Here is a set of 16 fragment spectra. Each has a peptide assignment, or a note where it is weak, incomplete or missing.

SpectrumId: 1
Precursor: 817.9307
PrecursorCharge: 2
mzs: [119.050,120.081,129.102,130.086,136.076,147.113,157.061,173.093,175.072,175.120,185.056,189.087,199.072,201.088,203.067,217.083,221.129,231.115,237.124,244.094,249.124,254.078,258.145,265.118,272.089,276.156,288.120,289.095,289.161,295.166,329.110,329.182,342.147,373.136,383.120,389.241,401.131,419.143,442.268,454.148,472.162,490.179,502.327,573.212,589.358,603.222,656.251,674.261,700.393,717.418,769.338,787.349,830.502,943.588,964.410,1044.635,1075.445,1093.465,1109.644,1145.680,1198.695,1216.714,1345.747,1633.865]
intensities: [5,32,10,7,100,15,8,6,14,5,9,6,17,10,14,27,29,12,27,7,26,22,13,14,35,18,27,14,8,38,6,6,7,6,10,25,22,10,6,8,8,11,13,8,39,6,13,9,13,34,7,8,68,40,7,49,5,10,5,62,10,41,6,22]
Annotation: y1 at 147.113; y2 at 276.156; y3 at 389.241; y4 at 502.327; y5 at 589.358; y6 at 717.418; y7 at 830.502; y8 at 943.588; y9 at 1044.635; y10 at 1145.680; y11 at 1216.714; y12 at 1345.747; b2 at 203.067; b4 at 419.143; b5 at 490.179; y1-H2O at 129.102; y1-NH3 at 130.086; y2-H2O at 258.145; y6-NH3 at 700.393; y11-H2O at 1198.695; b2-H2O at 185.056; b3-H2O at 272.089; b4-H2O at 401.131; b6-H2O at 573.212; b7-H2O at 674.261; b8-H2O at 787.349; a2 at 175.072; int AT at 173.093; int SE-CO at 189.087; int SE-H2O at 199.072; int EA at 201.088; int SE at 217.083; int SEA at 288.120; int LQS at 329.182; int LLQS at 442.268
Candidate sequences:
* DSSEATTLLQSLLEK, 99%

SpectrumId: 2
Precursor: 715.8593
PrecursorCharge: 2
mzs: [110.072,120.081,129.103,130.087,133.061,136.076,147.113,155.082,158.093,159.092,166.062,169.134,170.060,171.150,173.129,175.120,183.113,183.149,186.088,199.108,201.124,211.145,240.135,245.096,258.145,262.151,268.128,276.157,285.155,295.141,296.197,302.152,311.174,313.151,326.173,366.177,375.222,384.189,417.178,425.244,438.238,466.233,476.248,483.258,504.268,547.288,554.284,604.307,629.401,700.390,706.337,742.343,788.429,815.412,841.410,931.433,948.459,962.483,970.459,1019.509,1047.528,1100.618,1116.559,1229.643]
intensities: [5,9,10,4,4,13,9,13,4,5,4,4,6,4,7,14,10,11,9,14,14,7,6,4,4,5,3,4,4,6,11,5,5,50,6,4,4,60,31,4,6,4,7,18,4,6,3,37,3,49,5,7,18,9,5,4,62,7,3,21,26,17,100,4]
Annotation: y1 at 175.120; y4 at 476.248; y5 at 547.288; y6 at 604.307; y8 at 788.429; y9 at 948.459; y10 at 1047.528; b2 at 199.108; b3 at 313.151; b4 at 384.189; b5 at 483.258; y1-NH3 at 158.093; y9-NH3 at 931.433; b3-H2O at 295.141; b4-H2O at 366.177; b5-NH3 at 466.233; a3 at 285.155; int AN at 186.088
Candidate sequences:
* (fo)-VANAVC(cam)ALGATAER, 85%
* something unlisted, 15%

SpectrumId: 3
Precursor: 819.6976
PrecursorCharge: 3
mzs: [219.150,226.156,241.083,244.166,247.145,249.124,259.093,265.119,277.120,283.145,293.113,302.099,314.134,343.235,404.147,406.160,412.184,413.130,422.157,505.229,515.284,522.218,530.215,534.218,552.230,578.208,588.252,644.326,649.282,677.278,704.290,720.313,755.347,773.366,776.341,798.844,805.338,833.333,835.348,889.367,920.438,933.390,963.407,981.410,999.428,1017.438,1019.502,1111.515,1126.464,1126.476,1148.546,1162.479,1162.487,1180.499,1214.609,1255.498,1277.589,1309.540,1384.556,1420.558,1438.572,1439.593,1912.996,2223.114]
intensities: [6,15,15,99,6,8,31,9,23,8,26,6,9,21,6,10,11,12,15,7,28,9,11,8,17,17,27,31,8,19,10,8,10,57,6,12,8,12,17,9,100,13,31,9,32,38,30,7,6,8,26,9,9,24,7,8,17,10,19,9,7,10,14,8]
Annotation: y2 at 244.166; y3 at 343.235; y5 at 515.284; y6 at 644.326; y7 at 773.366; y8 at 920.438; y9 at 1019.502; y10 at 1148.546; y11 at 1277.589; b8 at 889.367; b9 at 1017.438; b10 at 1180.499; b11 at 1309.540; b12 at 1438.572; y2-H2O at 226.156; y13-NH3²⁺ at 776.341; b5-H2O at 588.252; b9-H2O at 999.428; b10-H2O at 1162.487; b12-H2O at 1420.558; int VF-CO at 219.150; int EE-H2O at 241.083; int VF at 247.145; int FE-CO at 249.124; int EE at 259.093; int YE-CO at 265.119; int FE at 277.120; int YE at 293.113; int EGD at 302.099; int YEE-H2O at 404.147; int FEE at 406.160; int PADQ at 412.184; int YEE at 422.157; int EEVF at 505.229; int PADQYE at 704.290
Candidate sequences:
* M(ox)ASD(cam)KPADQYEEVFEEGDVPK, 25%
* M(ox)ASDK(cam)PADQYEEVFEEGDVPK, 20%
* M(ox)ASDKPAD(cam)QYEEVFEEGDVPK, 15%
* (cam)-M(ox)ASDKPADQYEEVFEEGDVPK, 10%
* something unlisted, 30%

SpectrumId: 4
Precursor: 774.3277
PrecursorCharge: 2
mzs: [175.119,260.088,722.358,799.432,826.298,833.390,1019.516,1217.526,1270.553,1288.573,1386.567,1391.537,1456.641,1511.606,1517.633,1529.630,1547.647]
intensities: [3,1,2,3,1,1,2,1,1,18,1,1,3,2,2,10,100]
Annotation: y1 at 175.119; y6 at 722.358; y10 at 1217.526; y11 at 1288.573; b3 at 260.088; b8 at 826.298; y11-H2O at 1270.553; y12-NH3 at 1386.567; p at 1547.647
Candidate sequences:
* SGDAC(cam)IAEYQQAGR with a sodium ion in place of a proton (+21.982 Da) (unlocalised), 40%
* something unlisted, 60%

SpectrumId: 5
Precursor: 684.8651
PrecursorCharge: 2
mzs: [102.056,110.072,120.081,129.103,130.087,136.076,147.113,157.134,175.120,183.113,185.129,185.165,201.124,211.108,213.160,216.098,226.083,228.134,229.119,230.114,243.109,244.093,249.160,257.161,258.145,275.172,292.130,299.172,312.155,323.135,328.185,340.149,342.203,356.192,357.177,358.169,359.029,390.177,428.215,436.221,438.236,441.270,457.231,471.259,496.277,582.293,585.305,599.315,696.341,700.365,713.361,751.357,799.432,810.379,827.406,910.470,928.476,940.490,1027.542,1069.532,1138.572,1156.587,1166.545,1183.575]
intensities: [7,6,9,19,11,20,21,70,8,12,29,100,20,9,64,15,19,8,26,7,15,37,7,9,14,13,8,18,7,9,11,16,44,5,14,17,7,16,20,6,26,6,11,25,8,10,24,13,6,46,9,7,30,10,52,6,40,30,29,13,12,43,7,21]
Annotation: y1 at 147.113; y3 at 358.169; y4 at 471.259; y5 at 599.315; y6 at 700.365; y7 at 799.432; y8 at 928.476; y9 at 1027.542; y10 at 1156.587; b2 at 213.160; b3 at 342.203; b4 at 441.270; y1-H2O at 129.103; y1-NH3 at 130.087; y5-NH3 at 582.293; y8-H2O at 910.470; y10-H2O at 1138.572; a2 at 185.165; int VT-H2O at 183.113; int VT at 201.124; int VE-H2O at 211.108; int LN at 228.134; int VE at 229.119; int TQ at 230.114; int VEV at 328.185; int QLN at 356.192; int VEVE at 457.231; Imm-E at 102.056
Candidate sequences:
* IVEVEVTQLNN(-nh3)K, 35%
* IVEVEVTQLN(-nh3)NK, 35%
* something unlisted, 30%

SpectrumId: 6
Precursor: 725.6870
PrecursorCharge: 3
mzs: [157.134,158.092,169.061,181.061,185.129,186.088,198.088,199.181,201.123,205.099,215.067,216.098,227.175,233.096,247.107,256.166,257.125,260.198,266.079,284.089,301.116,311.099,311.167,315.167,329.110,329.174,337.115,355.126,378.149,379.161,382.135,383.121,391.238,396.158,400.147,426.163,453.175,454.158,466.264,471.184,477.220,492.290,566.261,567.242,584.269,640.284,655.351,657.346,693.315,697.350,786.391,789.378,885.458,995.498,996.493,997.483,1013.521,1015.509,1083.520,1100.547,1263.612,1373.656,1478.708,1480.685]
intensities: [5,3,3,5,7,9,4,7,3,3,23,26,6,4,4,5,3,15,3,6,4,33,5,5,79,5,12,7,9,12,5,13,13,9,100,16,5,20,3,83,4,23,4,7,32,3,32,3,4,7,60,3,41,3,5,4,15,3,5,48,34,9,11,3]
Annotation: y2 at 260.198; y3 at 391.238; y4 at 492.290; y5 at 655.351; y6 at 786.391; y7 at 885.458; y8 at 1013.521; y9 at 1100.547; y10 at 1263.612; y12 at 1478.708; b2 at 215.067; b3 at 329.110; b4 at 400.147; b5 at 471.184; b6 at 584.269; b7 at 697.350; y8-H2O at 995.498; y8-NH3 at 996.493; y9-NH3 at 1083.520; y11-H2O at 1373.656; b3-H2O at 311.099; b4-H2O at 382.135; b4-NH3 at 383.121; b5-H2O at 453.175; b5-NH3 at 454.158; b6-H2O at 566.261; b6-NH3 at 567.242; a3 at 301.116; int AL-CO at 157.134; int AN-CO at 158.092; int AL at 185.129; int AN at 186.088; int SQ-H2O at 198.088; int LL-CO at 199.181; int LS at 201.123; int TM-CO at 205.099; int SQ at 216.098; int LL at 227.175; int TM at 233.096; int AAL at 256.166; int ANA at 257.125; int SQV at 315.167; int MYT-H2O at 378.149; int SQY at 379.161; int MYT at 396.158
Candidate sequences:
* (fo)-DANAALLSQYSQVMYTMLK, 60%
* something unlisted, 40%

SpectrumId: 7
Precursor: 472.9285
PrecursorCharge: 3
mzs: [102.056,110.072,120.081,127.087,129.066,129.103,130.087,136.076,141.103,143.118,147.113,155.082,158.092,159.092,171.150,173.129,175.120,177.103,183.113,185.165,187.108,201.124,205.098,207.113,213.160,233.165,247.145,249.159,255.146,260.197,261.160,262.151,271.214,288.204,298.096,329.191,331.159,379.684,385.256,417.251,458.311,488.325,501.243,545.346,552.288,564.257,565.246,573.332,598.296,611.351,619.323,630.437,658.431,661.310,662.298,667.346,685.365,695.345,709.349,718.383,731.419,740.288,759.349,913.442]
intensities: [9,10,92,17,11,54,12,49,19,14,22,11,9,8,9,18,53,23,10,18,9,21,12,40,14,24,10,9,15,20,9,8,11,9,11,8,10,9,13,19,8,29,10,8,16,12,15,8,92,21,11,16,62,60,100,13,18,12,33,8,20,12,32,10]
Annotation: y1 at 175.120; y5 at 565.246; y6 at 662.298; y7 at 759.349; b4 at 488.325; b6 at 658.431; y1-NH3 at 158.092; y5-CH4SO at 501.243; y6-CH4SO at 598.296; a6 at 630.437; int VFIG at 417.251; Imm-F at 120.081
Candidate sequences:
* KIVFIGPPGS(fo)AM(ox)R, 40%
* something unlisted, 60%

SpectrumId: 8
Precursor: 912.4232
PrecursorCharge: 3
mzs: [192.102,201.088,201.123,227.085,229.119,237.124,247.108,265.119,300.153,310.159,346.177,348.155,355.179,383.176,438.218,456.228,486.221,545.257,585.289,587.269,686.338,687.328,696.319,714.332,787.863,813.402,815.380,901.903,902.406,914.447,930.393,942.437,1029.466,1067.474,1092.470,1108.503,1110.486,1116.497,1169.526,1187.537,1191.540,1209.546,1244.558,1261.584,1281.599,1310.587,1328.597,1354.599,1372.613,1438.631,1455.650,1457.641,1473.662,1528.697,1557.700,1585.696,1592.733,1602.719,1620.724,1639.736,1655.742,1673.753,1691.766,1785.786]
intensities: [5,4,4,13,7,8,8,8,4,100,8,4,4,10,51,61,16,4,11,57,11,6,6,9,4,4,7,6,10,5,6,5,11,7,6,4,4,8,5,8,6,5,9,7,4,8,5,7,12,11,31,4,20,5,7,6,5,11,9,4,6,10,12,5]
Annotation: y5 at 687.328; b2 at 265.119; b8 at 930.393; b9 at 1029.466; b10 at 1116.497; b11 at 1187.537; b12 at 1244.558; b13 at 1372.613; b14 at 1473.662; b15 at 1620.724; b16 at 1691.766; b2-H2O at 247.108; b3-H2O at 346.177; b11-H2O at 1169.526; b13-H2O at 1354.599; b14-H2O at 1455.650; b15-H2O at 1602.719; b16-H2O at 1673.753; b17-H2O²⁺ at 901.903; a2 at 237.124; a8 at 902.406; a15 at 1592.733; int AEV at 300.153; int FAE at 348.155
Candidate sequences:
* YTVENGEHVSAGQTFAEVEVM(ox)KMY, 60%
* YTVENGEHVSAGQTFAEVEVMKM(ox)Y, 30%

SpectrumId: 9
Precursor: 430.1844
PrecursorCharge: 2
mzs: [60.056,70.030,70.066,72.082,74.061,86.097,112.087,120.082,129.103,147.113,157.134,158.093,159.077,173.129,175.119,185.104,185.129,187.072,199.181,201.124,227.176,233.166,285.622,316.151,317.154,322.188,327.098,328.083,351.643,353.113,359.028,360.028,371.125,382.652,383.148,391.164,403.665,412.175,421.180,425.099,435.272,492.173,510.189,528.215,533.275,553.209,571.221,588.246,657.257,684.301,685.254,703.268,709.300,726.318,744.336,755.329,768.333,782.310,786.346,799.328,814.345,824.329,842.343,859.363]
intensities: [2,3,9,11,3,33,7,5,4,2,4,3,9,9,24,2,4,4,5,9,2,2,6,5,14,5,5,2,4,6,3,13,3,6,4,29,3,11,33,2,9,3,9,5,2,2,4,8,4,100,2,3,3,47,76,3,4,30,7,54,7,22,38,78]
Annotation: y1 at 175.119; y3 at 435.272; y4 at 588.246; y5 at 703.268; b4 at 425.099; b6 at 685.254; y1-NH3 at 158.093; y4-NH3 at 571.221; y4-H2O²⁺ at 285.622; a2 at 129.103; a6 at 657.257; p-H2O²⁺ at 421.180; p at 859.363; Imm-V at 72.082; Imm-L/I at 86.097; Imm-R-NH3 at 112.087; Imm-F at 120.082
Candidate sequences:
* VGDDFIR with a calcium ion in place of two protons (+37.947 Da); the site is not settled, 55%
* something unlisted, 45%

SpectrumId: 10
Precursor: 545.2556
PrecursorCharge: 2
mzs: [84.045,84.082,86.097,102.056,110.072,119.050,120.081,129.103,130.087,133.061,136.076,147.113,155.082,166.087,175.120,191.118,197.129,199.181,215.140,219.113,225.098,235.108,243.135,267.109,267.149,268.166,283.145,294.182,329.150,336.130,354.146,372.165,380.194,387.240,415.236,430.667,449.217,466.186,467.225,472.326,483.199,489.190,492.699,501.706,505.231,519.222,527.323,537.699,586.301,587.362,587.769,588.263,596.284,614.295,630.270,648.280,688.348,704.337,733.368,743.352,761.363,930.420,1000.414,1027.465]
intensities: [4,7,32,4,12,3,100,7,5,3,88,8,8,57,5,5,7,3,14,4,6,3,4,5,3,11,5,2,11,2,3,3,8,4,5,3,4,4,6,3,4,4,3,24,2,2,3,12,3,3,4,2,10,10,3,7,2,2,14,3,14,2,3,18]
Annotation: y1 at 166.087; y2 at 329.150; b2 at 243.135; b3 at 380.194; b4 at 467.225; b5 at 614.295; b6 at 761.363; b4-H2O at 449.217; b5-H2O at 596.284; b6-H2O at 743.352; a2 at 215.140; a5 at 586.301; a6 at 733.368; int HS at 225.098; int SF at 235.108; int EH at 267.109; int HSF at 372.165; Imm-E-H2O at 84.045; Imm-L/I at 86.097; Imm-E at 102.056; Imm-H at 110.072; Imm-F at 120.081; Imm-Y at 136.076
Candidate sequences:
* IEHSFFYF, 99%

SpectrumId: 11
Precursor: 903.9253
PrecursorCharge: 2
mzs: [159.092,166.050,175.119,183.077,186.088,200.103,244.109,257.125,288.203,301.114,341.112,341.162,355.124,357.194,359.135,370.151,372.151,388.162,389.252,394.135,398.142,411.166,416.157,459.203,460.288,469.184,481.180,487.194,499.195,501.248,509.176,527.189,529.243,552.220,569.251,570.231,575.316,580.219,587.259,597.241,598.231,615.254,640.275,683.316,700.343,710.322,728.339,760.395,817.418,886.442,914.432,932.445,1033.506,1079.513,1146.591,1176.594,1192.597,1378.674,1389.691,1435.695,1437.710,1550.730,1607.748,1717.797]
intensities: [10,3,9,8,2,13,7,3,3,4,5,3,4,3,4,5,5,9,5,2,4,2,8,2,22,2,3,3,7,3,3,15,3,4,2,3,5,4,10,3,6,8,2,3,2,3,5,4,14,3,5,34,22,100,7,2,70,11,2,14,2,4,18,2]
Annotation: y1 at 175.119; y2 at 288.203; y3 at 389.252; y4 at 460.288; y5 at 575.316; y7 at 760.395; y8 at 817.418; y9 at 932.445; y10 at 1079.513; y11 at 1192.597; y12 at 1378.674; y13 at 1435.695; y14 at 1550.730; y15 at 1607.748; b2 at 200.103; b3 at 257.125; b4 at 372.151; b6 at 615.254; b7 at 728.339; y9-H2O at 914.432; y16-H2O at 1717.797; b2-NH3 at 183.077; b4-NH3 at 355.124; b5-H2O at 411.166; b6-H2O at 597.241; b6-NH3 at 598.231; b7-H2O at 710.322; a6 at 587.259; a7 at 700.343; int QG at 186.088; int GW at 244.109; int QGD at 301.114; int GWI at 357.194; int DGW at 359.135; int GDGW at 416.157; Imm-W at 159.092
Candidate sequences:
* AQGDGWIFS(fo)GGQDATIR, 90%

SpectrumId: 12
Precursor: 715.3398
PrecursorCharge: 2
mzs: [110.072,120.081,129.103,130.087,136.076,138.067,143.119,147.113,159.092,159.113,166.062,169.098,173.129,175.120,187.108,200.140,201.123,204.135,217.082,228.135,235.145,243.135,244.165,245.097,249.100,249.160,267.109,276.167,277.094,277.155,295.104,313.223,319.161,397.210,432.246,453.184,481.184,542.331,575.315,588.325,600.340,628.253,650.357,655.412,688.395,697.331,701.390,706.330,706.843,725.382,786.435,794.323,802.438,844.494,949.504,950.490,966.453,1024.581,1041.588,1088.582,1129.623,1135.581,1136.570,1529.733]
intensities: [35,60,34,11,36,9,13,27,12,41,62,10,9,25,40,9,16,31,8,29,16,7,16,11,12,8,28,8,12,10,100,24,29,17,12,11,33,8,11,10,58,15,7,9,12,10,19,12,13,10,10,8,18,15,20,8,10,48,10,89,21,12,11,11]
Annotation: y1 at 147.113; y2 at 204.135; y3 at 319.161; y4 at 432.246; y6 at 600.340; y7 at 701.390; y8 at 802.438; y9 at 949.504; y10 at 1135.581; b1 at 166.062; b2 at 295.104; b3 at 481.184; b4 at 628.253; y1-H2O at 129.103; y1-NH3 at 130.087; y2-NH3 at 187.108; b2-H2O at 277.094; a1 at 138.067; a2 at 267.109; p-H2O²⁺ at 706.330; int PA at 169.098; int PAID at 397.210; Imm-H at 110.072; Imm-F at 120.081; Imm-W at 159.092
Candidate sequences:
* (fo)-HEWFTTPAIDGK, 90%

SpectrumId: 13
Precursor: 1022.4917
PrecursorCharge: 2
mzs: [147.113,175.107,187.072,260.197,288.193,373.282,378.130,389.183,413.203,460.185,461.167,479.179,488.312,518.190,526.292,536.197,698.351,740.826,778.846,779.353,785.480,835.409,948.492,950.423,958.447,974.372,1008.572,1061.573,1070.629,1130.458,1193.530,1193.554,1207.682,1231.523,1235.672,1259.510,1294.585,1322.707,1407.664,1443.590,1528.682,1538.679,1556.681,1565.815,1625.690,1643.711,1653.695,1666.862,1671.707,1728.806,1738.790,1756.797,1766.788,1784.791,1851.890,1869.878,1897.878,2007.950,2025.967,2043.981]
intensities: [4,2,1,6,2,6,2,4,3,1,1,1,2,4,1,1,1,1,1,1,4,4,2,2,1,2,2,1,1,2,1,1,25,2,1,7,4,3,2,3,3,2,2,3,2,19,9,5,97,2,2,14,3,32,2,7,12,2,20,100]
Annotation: y1 at 147.113; y2 at 260.197; y3 at 373.282; y4 at 488.312; y7 at 785.480; y9 at 1070.629; y10 at 1207.682; y11 at 1322.707; y13 at 1565.815; y14 at 1666.862; b3 at 378.130; b4 at 479.179; b5 at 536.197; b8 at 974.372; b9 at 1130.458; b10 at 1259.510; b12 at 1443.590; b13 at 1556.681; b13²⁺ at 778.846; b14 at 1671.707; b15 at 1784.791; b16 at 1897.878; b4-H2O at 461.167; b5-H2O at 518.190; b13-H2O at 1538.679; b14-H2O at 1653.695; b15-H2O at 1766.788; a10 at 1231.523; a13 at 1528.682; a14 at 1643.711; a15 at 1756.797; a16 at 1869.878; p at 2043.981; int GE at 187.072; int PSLD at 413.203; int TGWD at 460.185; int PSLDI at 526.292; b13²⁺ iso1 at 779.353
Candidate sequences:
* (fo)-YGETGWDHREPSLDIIK, 90%

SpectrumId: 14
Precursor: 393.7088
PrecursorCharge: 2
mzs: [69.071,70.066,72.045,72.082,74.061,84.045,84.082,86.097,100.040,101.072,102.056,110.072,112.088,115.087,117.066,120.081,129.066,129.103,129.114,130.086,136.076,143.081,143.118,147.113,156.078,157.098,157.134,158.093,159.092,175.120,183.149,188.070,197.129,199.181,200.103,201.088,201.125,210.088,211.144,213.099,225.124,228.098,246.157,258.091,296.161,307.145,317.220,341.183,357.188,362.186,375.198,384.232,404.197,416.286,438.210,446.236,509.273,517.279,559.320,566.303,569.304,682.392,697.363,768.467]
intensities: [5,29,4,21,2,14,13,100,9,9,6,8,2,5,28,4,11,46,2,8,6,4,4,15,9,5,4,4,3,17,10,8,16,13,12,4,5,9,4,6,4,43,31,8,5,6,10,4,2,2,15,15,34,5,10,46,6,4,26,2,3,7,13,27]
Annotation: y1 at 175.120; y2 at 246.157; y3 at 375.198; y4 at 446.236; y5 at 559.320; b1 at 100.040; b2 at 228.098; b3 at 341.183; y1-NH3 at 158.093; y3-H2O at 357.188; b2-H2O at 210.088; a1 at 72.045; a2 at 200.103; Imm-E-H2O at 84.045; Imm-L/I at 86.097; Imm-Q at 101.072; Imm-E at 102.056; Imm-R-NH3 at 112.088; Imm-R at 129.114
Candidate sequences:
* (fo)-AQLAEAR, 85%
* something unlisted, 15%

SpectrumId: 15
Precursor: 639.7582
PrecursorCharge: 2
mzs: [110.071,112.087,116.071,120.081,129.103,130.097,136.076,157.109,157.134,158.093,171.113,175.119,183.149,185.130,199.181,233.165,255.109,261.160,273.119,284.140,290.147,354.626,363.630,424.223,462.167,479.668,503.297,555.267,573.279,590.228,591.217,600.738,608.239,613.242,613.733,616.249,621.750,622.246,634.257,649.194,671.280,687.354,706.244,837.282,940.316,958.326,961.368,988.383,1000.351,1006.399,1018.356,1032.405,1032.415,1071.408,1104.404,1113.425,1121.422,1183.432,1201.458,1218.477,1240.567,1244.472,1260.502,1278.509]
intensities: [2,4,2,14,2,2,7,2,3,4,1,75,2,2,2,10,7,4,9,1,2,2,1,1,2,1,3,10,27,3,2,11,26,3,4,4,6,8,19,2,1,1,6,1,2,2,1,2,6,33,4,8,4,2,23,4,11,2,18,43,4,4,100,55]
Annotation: y1 at 175.119; y2 at 290.147; y4 at 573.279; y7 at 1018.356; b2 at 261.160; b3 at 424.223; b4 at 591.217; b5 at 706.244; b8 at 1104.404; y1-H2O at 157.109; y1-NH3 at 158.093; y2-NH3 at 273.119; y4-H2O at 555.267; y5-NH3 at 671.280; y6-H2O at 837.282; y7-H2O at 1000.351; y8-H2O at 1113.425; a2 at 233.165; p at 1278.509; Imm-R-NH3 at 112.087; Imm-F at 120.081; Imm-Y at 136.076
Candidate sequences:
* FLYEDPWDR with a calcium ion in place of two protons (+37.947 Da); the site is not settled, 90%

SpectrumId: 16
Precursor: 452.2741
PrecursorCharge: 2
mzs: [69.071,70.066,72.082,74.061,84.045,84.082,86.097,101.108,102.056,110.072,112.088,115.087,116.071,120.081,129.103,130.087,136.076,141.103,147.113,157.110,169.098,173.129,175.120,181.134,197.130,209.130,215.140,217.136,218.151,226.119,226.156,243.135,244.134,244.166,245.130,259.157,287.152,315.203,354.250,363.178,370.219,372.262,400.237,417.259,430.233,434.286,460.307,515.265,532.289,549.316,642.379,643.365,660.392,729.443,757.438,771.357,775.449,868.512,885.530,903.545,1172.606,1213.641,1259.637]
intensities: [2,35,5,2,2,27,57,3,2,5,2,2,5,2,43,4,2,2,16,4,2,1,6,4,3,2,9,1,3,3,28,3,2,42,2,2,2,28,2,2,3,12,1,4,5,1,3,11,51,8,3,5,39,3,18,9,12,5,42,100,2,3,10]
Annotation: y1 at 147.113; y2 at 244.166; y3 at 372.262; b3 at 417.259; b4 at 532.289; b6 at 757.438; y1-H2O at 129.103; y1-NH3 at 130.087; y2-H2O at 226.156; y3-H2O at 354.250; b2-NH3 at 287.152; b3-NH3 at 400.237; b4-NH3 at 515.265; b5-H2O at 642.379; b6-H2O²⁺ at 370.219; a6 at 729.443; p at 903.545; Imm-P at 70.066; Imm-K-NH3 at 84.082; Imm-L/I at 86.097; Imm-K at 101.108; Imm-R-NH3 at 112.088; Imm-F at 120.081
Candidate sequences:
* RFLDKPK, 95%

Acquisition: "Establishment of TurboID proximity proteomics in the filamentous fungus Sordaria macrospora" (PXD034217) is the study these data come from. The analysed material came from Sordaria macrospora. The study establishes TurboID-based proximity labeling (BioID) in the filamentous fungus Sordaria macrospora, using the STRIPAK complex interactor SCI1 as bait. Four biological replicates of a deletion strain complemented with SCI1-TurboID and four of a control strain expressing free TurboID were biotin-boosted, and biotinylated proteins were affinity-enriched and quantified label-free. Mycelium ground in liquid nitrogen, lysed, SDS-denatured; biotinylated proteins enriched on Strep-Tactin Sepharose, short SDS-PAGE, in-gel trypsin digest, C18 StageTips; nanoLC C18 50 cm, Q Exactive HF, HCD, label-free quantification (MaxQuant). Proteins were subjected to digestion with trypsin. Data acquired on Q Exactive HF. Peaks come from MaxQuant's processed lists, in which most multiply charged fragments are given as 1+.